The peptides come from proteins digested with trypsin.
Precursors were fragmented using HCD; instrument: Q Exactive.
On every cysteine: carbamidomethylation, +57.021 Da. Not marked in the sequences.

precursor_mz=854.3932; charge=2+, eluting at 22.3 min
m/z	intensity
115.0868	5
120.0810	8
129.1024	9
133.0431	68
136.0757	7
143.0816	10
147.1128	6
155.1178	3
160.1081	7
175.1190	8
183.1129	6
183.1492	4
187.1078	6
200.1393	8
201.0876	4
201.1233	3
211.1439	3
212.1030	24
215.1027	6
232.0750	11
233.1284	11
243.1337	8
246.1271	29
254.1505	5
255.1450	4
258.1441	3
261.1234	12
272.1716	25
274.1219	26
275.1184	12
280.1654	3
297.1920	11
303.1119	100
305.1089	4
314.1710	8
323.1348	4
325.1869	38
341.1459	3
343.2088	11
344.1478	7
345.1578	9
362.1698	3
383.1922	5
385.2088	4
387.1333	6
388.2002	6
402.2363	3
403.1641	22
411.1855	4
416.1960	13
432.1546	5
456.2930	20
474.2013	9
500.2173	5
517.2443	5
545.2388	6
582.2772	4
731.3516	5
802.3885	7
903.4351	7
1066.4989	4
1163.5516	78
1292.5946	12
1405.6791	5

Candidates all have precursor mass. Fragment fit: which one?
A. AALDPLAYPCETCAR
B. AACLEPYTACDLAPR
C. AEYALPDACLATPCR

Option B: AACLEPYTACDLAPR. Matches among the b and y ions: 2 for A, 16 for B and 2 for C.

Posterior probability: 0.99
Fragment assignments: 303.1119 is b3 | 1163.5516 is y10 | 133.0431 is imm(C(cam)) | 246.1271 is internal-CL-CO | 274.1219 is internal-CL | 272.1716 is y2 | 403.1641 is internal-CLE | 456.2930 is y4 | 416.1960 is b4 | 275.1184 is a3 | 1292.5946 is y11 | 261.1234 is internal-PY | 343.2088 is y3 | 232.0750 is internal-AC | 233.1284 is internal-PY-CO | 143.0816 is b2 | 474.2013 is internal-ACLE | 345.1578 is internal-ACL | 243.1337 is internal-LE | 175.1190 is y1 | 903.4351 is y8 | 802.3885 is y7 | 136.0757 is imm(Y) | 388.2002 is a4 | 545.2388 is b5 | 731.3516 is y6 | 517.2443 is a5 | 1405.6791 is y12 | 115.0868 is a2 | 500.2173 is internal-CLEP | 255.1450 is y2-NH3 | 1066.4989 is y9 | 582.2772 is y10^2+ | 362.1698 is internal-PYT